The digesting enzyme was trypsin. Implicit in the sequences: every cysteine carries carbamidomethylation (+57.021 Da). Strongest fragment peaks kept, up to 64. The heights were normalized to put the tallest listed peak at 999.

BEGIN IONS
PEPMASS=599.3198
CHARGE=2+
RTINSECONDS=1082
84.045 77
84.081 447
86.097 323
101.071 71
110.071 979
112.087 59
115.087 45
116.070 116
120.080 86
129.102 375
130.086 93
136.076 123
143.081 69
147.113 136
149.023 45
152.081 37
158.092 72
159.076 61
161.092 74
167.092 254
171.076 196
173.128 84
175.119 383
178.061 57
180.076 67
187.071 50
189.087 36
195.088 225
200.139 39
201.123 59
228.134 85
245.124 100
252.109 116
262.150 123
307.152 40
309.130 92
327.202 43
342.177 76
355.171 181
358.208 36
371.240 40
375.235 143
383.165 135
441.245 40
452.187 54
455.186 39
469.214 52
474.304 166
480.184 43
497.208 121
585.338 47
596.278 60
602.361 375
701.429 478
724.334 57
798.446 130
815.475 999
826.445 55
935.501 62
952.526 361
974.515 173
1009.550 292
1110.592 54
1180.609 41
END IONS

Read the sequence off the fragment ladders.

With m/z 599.3198 and charge 2+, the precursor has a neutral mass of 1196.625 Da.

y series, reading in from the C-terminus, initial value water plus a proton (19.018):
y1 175.119: +156.101 = R
y2 262.150: +87.031 = S
y3 375.235: +113.085 = L/I
y4 474.304: +99.069 = V
y5 602.361: +128.057 = Q
y6 701.429: +99.068 = V
y7 815.475: +114.046 = N
y8 952.526: +137.051 = H
y9 1009.550: +57.024 = G
y10 1110.592: +101.042 = T
From the last y ion to the whole peptide (MH+): 87.04 = S

b ions: N-terminus first, starting mass one proton (1.007):
b2 189.087: +188.080 = possibly G + M, or S + T
b4 383.165: +194.078 = possibly G + H
b5 497.208: +114.043 = N
b6 596.278: +99.070 = V
b7 724.334: +128.056 = Q

STGHNVQVISR is the matched peptide, and its calculated mass is 1196.626 Da. The steps do not tell L from I, so the letters chosen there are not shown by the ladders.

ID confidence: 99%
Peaks accounted for:
175.119  y1
262.150  y2
375.235  y3
474.304  y4
602.361  y5
701.429  y6
815.475  y7
952.526  y8
1009.550  y9
1110.592  y10
189.087  b2
383.165  b4
497.208  b5
596.278  b6
724.334  b7
158.092  y1-NH3
245.124  y2-NH3
358.208  y3-NH3
585.338  y5-NH3
798.446  y7-NH3
935.501  y8-NH3
171.076  b2-H2O
480.184  b5-NH3
161.092  a2
355.171  a4
469.214  a5
159.076  int TG
167.092  int GH-CO
173.128  int IS-CO
195.088  int GH
200.139  int VQ-CO
201.123  int IS
228.134  int VQ
252.109  int HN
309.130  int GHN
327.202  int VQV
342.177  int NVQ
441.245  int NVQV
84.045  imm. Q-NH3
86.097  imm. L/I
101.071  imm. Q
110.071  imm. H
112.087  imm. R-NH3